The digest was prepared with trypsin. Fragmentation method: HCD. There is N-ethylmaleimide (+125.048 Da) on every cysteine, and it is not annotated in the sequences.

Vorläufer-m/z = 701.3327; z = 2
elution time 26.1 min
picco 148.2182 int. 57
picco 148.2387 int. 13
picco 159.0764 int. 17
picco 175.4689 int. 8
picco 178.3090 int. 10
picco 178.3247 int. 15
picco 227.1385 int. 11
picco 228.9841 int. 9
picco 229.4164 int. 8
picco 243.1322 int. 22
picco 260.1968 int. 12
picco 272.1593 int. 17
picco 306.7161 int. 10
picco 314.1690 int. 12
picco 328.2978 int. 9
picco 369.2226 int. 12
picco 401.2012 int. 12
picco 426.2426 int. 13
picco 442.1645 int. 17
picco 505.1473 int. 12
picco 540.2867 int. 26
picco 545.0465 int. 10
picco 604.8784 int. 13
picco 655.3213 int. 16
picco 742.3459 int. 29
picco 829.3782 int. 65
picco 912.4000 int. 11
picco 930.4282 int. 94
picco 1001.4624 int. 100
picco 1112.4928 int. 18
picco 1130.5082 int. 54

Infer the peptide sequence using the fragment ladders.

The neutral mass calculated from the precursor m/z 701.3327 and charge 2+ is 1400.651 Da.

y ladder, starting at 19.018 for water plus a proton, read from the C-terminus:
y? 369.2226: +350.2048 = a gap (residues unknown)
y? 426.2426: +57.0200 = G
y? 540.2867: +114.0441 = N
y? 655.3213: +115.0346 = D
y? 742.3459: +87.0246 = S
y? 829.3782: +87.0323 = S
y? 930.4282: +101.0500 = T
y? 1001.4624: +71.0342 = A
Difference between MH+ and the last y ion: 400.20 = a gap (residues unknown)

b ladder, read from the N-terminal end, beginning with a proton (1.007):
b2 159.0764: +158.0691 = a gap consistent with A + S, or G + T
b3 272.1593: +113.0829 = L/I
b4 401.2012: +129.0419 = E
b? 1130.5082: +729.3070 = a gap (residues unknown)
Final b -> MH+ less water: 253.14 = a gap consistent with P + R

Between the cleavages of b 1130.5082 and y 369.2226, by the precursor mass: 97.07 = P

Together the steps give <158.0691>LEATSSDNGP<253.14>, with each open stretch written as its mass. Mass does not tell L from I, so L stands for either.

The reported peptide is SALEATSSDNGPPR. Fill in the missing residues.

158.0691: SA, 158.069 by calculation
253.14: PR, 253.154 by calculation
The whole peptide comes to 1400.653 Da, against 1400.651 measured.

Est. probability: 99%
Peak annotations:
| m/z | ion |
|---|---|
| 159.0764 | b2 |
| 243.1322 | internal LE |
| 272.1593 | b3 |
| 314.1690 | internal ALE |
| 369.2226 | y3 |
| 401.2012 | b4 |
| 426.2426 | y4 |
| 540.2867 | y5 |
| 655.3213 | y6 |
| 742.3459 | y7 |
| 829.3782 | y8 |
| 930.4282 | y9 |
| 1001.4624 | y10 |
| 1112.4928 | b12-H2O |
| 1130.5082 | b12 |